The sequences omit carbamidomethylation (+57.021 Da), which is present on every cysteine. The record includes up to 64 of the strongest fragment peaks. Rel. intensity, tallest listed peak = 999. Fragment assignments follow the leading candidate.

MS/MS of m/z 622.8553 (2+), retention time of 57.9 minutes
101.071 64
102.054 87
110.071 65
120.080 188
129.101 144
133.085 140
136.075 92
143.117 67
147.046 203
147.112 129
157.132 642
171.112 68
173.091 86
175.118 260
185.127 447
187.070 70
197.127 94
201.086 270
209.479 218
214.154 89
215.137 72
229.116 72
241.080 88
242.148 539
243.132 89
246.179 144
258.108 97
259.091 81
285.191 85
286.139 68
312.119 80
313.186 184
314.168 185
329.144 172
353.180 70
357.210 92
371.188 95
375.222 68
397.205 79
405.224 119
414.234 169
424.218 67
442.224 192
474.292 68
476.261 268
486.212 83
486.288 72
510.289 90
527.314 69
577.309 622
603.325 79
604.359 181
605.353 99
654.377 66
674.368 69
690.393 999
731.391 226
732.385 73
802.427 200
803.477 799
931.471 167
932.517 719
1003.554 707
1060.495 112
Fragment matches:
y1 +R	175.118
y3 +MV	405.224
y4 +A	476.261
y5 +T	577.309
y6 +L	690.393
y7 +I	803.477
y8 +E	932.517
y9 +A	1003.554
b3 +AGI	242.148
b4 +A	313.186
b5 +E	442.224
b5-H2O	424.218
a2	101.071
a3	214.154
a4	285.191
a5	414.234
GI-CO internal	143.117
IA-CO internal	157.132
GI internal	171.112
TA internal	173.091
IA internal	185.127
LT-H2O internal	197.127
AE internal	201.086
LT internal	215.137
EI internal	243.132
IAE internal	314.168
GIAE internal	371.188
imm. E	102.054
Assignment: AGIAEILTAMVR (high)
PTMs: none | Formula: C54H97N15O16S | Error: +0.2 ppm | Bond coverage: 8 of 11 | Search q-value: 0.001 | Precursor neutral mass: 1243.696 Da | Order not fixed by the main ion series: A1-I3, M10-V11

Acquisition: Proteolysis: trypsin. Mass spectrometer: Q Exactive HF-X.